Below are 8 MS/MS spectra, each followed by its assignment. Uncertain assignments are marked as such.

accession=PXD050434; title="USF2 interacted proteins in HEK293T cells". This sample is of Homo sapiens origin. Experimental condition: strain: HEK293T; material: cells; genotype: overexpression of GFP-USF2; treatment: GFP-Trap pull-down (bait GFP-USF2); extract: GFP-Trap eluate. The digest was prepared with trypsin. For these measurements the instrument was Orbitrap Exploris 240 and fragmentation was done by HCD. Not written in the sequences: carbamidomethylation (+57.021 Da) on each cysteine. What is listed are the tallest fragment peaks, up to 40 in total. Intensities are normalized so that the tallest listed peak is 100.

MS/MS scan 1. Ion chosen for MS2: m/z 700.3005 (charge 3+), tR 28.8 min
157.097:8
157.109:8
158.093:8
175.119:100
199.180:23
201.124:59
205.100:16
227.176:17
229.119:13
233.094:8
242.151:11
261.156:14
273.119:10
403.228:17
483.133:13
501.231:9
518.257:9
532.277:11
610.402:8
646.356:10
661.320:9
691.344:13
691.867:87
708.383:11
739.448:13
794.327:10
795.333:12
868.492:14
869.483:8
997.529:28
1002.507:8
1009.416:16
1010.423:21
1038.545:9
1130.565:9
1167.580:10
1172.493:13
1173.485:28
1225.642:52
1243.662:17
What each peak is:
- y2 +NK, 261.16
- y4 +QE, 518.26
- y5 +K, 646.36
- y9, 1130.57
- b2 +DL, 229.12
- b4 +DD(+23.96), 483.13
- y4-NH3, 501.23
- y7-H2O, 869.48
- a2, 201.12
Shortlist:
* DLDDIEDENEQLKQENK with an aluminium ion in place of three protons (+23.958 Da) (unlocalised) | 40%

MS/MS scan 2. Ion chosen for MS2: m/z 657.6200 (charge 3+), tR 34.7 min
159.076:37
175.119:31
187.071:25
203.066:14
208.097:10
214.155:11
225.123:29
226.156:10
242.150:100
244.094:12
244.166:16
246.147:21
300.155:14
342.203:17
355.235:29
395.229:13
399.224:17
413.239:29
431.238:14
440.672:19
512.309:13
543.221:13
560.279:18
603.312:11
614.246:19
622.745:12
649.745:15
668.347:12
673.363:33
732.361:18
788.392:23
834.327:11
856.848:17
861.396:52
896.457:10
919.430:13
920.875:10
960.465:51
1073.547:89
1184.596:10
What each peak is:
- y1 +R, 175.12
- y3 +QQ, 431.24
- y4 +E, 560.28
- y5 +L, 673.36
- y6 +D, 788.39
- y7 +M, 919.43
- b2 +LQ, 242.15
- y14-NH3²⁺, 856.85
- y15-NH3²⁺, 920.88
- b2-NH3, 225.12
- a2, 214.16
Shortlist:
* LQQELDDATMDLEQQR with a calcium ion in place of two protons (+37.947 Da) (unlocalised) | 40%

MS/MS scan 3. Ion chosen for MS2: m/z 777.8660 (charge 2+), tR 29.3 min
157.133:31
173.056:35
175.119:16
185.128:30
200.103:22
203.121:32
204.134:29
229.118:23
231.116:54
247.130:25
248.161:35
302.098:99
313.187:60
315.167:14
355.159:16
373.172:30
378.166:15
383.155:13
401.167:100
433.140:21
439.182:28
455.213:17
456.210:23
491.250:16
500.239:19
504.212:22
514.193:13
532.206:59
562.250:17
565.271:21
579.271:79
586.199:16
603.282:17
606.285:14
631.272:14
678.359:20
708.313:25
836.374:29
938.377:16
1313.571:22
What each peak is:
- y2 +TK, 248.16
- y4 +NE, 491.25
- b2 +IA, 185.13
- b3 +Q, 313.19
- b5 +LE(+23.96), 579.27
- b6 +E, 708.31
- b7 +Q, 836.37
- b5-NH3, 562.25
- a2, 157.13
Shortlist:
* IAQLEEQLDNETK plus an aluminium ion in place of three protons (+23.958 Da), site not determined | 90%
Protein match: Myosin-9 (MYH9, P35579)
Position in protein: 1816-1828
Taxon: Homo sapiens

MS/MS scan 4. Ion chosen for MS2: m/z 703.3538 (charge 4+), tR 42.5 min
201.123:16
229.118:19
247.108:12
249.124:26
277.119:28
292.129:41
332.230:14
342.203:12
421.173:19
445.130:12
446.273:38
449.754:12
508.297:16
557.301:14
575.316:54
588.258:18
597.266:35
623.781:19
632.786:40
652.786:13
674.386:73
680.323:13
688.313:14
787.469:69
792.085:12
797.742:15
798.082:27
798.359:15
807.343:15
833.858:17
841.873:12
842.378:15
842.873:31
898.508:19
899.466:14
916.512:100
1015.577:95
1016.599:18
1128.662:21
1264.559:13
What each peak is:
- y3 +GKK, 332.23
- y4 +N, 446.27
- y5 +E, 575.32
- y6 +V, 674.39
- y7 +L, 787.47
- y8 +E, 916.51
- y9 +V, 1015.58
- y9²⁺, 508.30
- y10 +I, 1128.66
- b3 +SGF, 292.13
- b4 +E, 421.17
- b16²⁺, 841.87
- y5-H2O, 557.30
- y8-H2O, 898.51
- y8-H2O²⁺, 449.75
- b9-H2O, 899.47
- int. SL, 201.12
- int. EV, 229.12
- int. FE-CO, 249.12
- int. FE, 277.12
- int. IVE, 342.20
- b16²⁺ 13C, 842.38
Shortlist:
* SGFEPASLKEEVGEEAIVELVENGKK plus a sodium ion in place of a proton (+21.982 Da), site not determined | 40%

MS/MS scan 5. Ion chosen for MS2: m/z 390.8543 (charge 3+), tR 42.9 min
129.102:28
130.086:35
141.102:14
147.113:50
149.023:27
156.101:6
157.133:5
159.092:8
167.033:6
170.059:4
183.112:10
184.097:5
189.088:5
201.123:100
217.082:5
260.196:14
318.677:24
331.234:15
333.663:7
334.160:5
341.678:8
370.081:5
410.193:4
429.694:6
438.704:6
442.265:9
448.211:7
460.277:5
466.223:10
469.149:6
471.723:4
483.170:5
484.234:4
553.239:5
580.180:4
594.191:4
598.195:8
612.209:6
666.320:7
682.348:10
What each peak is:
- y1 +K, 147.11
- y2 +L, 260.20
- y3 +A, 331.23
- y4 +E, 460.28
- y8²⁺, 471.72
- b4, 469.15
- b5 +E, 598.20
- y1-H2O, 129.10
- y1-NH3, 130.09
- y4-H2O, 442.27
- b5-H2O, 580.18
- a2, 201.12
- int. SE(+23.96)E, 370.08
- int. LSE(+23.96)E, 483.17
Shortlist:
* DLSEELEALK and an aluminium ion in place of three protons (+23.958 Da), position not fixed by the fragments | 90%
Protein match: Myosin-10 (MYH10, P35580)
Position in protein: 1143-1152
Taxon: Homo sapiens

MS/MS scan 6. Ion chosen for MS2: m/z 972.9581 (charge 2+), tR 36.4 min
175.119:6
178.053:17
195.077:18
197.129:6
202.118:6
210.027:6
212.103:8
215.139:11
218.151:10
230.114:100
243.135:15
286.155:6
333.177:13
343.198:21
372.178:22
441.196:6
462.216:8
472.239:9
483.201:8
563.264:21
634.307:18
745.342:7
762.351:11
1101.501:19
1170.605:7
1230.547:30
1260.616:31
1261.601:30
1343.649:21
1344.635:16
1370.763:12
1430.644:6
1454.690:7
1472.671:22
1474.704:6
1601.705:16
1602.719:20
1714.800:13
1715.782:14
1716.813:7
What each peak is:
- y2 +AK, 218.15
- y3 +D, 333.18
- y4 +E, 462.22
- y5 +T, 563.26
- y6 +A, 634.31
- y7 +Q(-17.03), 745.34
- y12, 1344.64
- y14 +EE, 1602.72
- y15 +L, 1715.78
- b2 +TQ, 230.11
- b3 +L, 343.20
- b4 +E, 472.24
- b2-H2O, 212.10
- a2, 202.12
- int. LE-CO, 215.14
- int. LE, 243.14
- int. LEE, 372.18
Shortlist:
* TQLEELEDELQ(-17.03)ATEDAK | 25%

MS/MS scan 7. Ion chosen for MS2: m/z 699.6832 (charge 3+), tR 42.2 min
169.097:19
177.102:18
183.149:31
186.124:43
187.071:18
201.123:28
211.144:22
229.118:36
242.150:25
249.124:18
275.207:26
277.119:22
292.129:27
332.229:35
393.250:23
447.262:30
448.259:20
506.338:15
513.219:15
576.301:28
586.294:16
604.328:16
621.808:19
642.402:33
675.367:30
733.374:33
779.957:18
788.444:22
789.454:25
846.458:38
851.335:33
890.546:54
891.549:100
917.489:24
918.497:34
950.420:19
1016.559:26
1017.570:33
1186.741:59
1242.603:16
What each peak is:
- y2 +KK, 275.21
- y5 +EAE, 604.33
- y6 +E, 733.37
- y7 +L, 846.46
- b2 +LQ, 242.15
- b7, 851.34
- b8 +V, 950.42
Shortlist:
* LQNELDNVSTLLEEAEKK plus an aluminium ion in place of three protons (+23.958 Da), site not determined | 40%

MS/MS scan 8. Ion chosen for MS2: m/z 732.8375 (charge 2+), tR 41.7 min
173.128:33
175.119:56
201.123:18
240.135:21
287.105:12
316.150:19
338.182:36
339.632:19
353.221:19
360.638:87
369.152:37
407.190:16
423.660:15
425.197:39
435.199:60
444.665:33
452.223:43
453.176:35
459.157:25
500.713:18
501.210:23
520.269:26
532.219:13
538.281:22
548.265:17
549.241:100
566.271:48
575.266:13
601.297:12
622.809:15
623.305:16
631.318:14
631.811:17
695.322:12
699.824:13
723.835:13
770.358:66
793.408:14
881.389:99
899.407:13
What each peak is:
- y1 +R, 175.12
- y2 +Y, 338.18
- y3 +N, 452.22
- y4 +N, 566.27
- y6 +GF, 770.36
- y9²⁺ +LLE(+23.96), 575.27
- y10²⁺ +L, 631.81
- b3 +SDL, 316.15
- b6 +LLE(+23.96), 695.32
- b8 +GF, 899.41
- y3-NH3, 435.20
- y4-NH3, 549.24
- y7-H2O²⁺, 453.18
- y10-H2O²⁺, 622.81
- y10-NH3²⁺, 623.31
- b8-H2O, 881.39
- p-H2O²⁺, 723.84
Shortlist:
* SDLLLEGFNNYR, carrying an aluminium ion in place of three protons (+23.958 Da) at an undetermined site | 90%
Protein match: Myosin-10 (MYH10, P35580)
Position in protein: 297-308
Taxon: Homo sapiens